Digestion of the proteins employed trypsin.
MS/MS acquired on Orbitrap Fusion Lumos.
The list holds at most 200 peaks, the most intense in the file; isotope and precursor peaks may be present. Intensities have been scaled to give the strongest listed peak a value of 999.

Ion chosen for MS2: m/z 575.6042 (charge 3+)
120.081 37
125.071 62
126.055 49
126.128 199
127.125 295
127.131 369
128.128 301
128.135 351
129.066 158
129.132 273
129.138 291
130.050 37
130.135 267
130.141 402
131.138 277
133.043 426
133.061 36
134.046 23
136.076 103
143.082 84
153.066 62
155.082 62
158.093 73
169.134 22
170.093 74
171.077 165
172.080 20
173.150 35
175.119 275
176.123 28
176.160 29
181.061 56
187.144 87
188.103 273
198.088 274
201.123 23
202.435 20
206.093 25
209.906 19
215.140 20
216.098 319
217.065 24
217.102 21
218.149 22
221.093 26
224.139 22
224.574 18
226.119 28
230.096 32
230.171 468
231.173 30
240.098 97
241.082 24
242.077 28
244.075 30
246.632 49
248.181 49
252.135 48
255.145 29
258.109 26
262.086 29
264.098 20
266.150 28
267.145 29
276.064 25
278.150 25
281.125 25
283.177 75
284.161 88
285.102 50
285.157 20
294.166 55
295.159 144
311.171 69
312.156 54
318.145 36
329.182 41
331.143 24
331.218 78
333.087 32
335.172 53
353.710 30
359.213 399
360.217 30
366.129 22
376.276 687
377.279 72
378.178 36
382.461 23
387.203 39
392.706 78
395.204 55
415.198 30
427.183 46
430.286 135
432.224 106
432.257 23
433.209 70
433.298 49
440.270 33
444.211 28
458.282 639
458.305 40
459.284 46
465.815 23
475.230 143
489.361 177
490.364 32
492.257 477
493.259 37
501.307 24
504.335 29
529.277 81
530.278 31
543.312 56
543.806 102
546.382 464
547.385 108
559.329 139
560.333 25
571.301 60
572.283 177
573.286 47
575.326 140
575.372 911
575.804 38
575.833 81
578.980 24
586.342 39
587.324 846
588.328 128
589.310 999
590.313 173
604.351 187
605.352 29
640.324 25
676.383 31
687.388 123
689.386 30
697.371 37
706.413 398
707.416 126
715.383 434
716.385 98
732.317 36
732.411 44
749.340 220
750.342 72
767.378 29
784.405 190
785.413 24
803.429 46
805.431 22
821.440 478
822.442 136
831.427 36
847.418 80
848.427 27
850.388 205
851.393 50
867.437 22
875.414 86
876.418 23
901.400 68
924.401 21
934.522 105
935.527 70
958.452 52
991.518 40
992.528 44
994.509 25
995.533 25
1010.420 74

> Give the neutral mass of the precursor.
1723.791 Da; that is (m/z − 1.00728) times 3.

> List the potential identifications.
(tmt)-EVEQC(cam)TC(cam)PPGYR
ID confidence: confident, 99%

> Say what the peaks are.
126.128 (tag reporter), 127.125 (tag reporter), 127.131 (tag reporter), 128.128 (tag reporter), 128.135 (tag reporter), 129.132 (tag reporter), 129.138 (tag reporter), 130.135 (tag reporter), 130.141 (tag reporter), 131.138 (tag reporter), 133.043 (imm(C(cam))), 134.046 (imm(C(cam)) M+1), 136.076 (imm(Y)), 155.082 (internal PG), 158.093 (y_1-NH3), 175.119 (y_1), 176.123 (y_1 M+1), 221.093 (internal GY), 230.171 (whole tag), 231.173 (whole tag M+1), 240.098 (internal EQ-H2O), 244.075 (internal C(cam)T-H2O), 246.632 (y_4²⁺), 252.135 (internal PPG), 258.109 (internal EQ), 262.086 (internal C(cam)T), 295.159 (y_5²⁺), 318.145 (internal PGY), 331.218 (a_1), 359.213 (b_1), 360.217 (b_1 M+1), 378.178 (y_3-NH3), 395.204 (y_3), 415.198 (internal PPGY), 430.286 (a_2), 440.270 (b_2-H2O), 458.282 (b_2), 459.284 (b_2 M+1), 475.230 (y_4-NH3), 492.257 (y_4), 493.259 (y_4 M+1), 559.329 (a_3), 560.333 (a_3 M+1), 572.283 (y_5-NH3), 573.286 (y_5-NH3 M+1), 587.324 (b_3), 588.328 (b_3 M+1), 589.310 (y_5), 590.313 (y_5 M+1), 687.388 (a_4), 697.371 (b_4-H2O), 715.383 (b_4), 716.385 (b_4 M+1), 732.317 (y_6-NH3), 749.340 (y_6), 750.342 (y_6 M+1), 847.418 (a_5), 848.427 (a_5 M+1), 850.388 (y_7), 851.393 (y_7 M+1), 875.414 (b_5), 876.418 (b_5 M+1), 958.452 (b_6-H2O), 1010.420 (y_8)

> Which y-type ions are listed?
y1, y3, y4, y5, y6, y7 and y8.

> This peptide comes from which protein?
Basement membrane-specific heparan sulfate proteoglycan core protein (Hspg2, Q05793), residues 1122 to 1133.